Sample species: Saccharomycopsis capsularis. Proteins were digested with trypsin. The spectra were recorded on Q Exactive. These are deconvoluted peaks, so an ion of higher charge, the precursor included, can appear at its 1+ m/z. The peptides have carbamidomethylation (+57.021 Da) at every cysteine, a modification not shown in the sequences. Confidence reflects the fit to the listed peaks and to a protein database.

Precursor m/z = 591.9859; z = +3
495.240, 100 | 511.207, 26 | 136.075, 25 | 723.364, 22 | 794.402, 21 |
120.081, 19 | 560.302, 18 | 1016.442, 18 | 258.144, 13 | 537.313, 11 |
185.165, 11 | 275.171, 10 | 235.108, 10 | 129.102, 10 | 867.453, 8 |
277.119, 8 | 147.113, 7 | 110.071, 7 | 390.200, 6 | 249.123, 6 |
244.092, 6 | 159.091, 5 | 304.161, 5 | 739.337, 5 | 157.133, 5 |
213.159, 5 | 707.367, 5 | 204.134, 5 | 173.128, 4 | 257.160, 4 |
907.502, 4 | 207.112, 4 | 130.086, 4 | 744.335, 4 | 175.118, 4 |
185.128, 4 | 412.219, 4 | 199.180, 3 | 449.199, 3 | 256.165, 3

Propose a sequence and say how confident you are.
- IVNEPTAAAIAYGLDQK: 99%

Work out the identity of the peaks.
129.102 -> y1-18, 130.086 -> y1-17, 136.075 -> immonium Y, 147.113 -> y1, 185.165 -> a2, 213.159 -> b2, 256.165 -> int. AAI, 257.160 -> y2-18, 258.144 -> y2-17, 275.171 -> y2, 390.200 -> y3, 412.219 -> int. PTAAA, 449.199 -> int. YGLD, 560.302 -> y5, 707.367 -> b7-18, 723.364 -> y6, 794.402 -> y7, 867.453 -> b9

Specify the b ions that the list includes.
b2 and b9.

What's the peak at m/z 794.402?
The ion at m/z 794.402 is y7, corresponding to the last 7 residues (AYGLDQK), charge 1+.

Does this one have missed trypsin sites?
None.